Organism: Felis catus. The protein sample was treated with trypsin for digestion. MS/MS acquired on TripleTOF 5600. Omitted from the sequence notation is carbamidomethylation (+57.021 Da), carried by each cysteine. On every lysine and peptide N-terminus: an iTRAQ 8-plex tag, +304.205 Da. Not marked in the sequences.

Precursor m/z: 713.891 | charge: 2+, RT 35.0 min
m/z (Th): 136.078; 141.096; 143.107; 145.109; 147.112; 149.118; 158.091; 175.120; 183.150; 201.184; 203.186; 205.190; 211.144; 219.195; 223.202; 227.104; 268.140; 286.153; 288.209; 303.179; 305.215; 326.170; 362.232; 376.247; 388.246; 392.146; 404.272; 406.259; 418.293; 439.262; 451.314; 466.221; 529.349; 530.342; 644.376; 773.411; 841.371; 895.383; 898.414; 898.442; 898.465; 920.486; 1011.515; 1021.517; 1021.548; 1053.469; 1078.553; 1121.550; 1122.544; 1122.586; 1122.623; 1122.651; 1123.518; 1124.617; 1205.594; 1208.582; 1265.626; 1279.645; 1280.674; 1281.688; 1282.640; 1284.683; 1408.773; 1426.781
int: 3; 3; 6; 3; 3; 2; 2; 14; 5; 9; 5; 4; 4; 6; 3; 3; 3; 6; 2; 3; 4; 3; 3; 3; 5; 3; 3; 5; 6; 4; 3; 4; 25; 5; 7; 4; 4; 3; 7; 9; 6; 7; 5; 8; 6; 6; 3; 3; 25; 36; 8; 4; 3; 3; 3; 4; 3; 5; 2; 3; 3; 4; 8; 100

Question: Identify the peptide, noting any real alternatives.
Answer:
1) TTFEDLIQR	very high

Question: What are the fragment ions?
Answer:
158.091 → y1-NH3
175.120 → y1
286.153 → y2-NH3
303.179 → y2
305.215 → intact tag
392.146 → internal FED
406.259 → b1
529.349 → y4
644.376 → y5
773.411 → y6
898.442 → b5
920.486 → y7
1011.515 → b6
1021.517 → y8
1124.617 → b7
1426.781 → p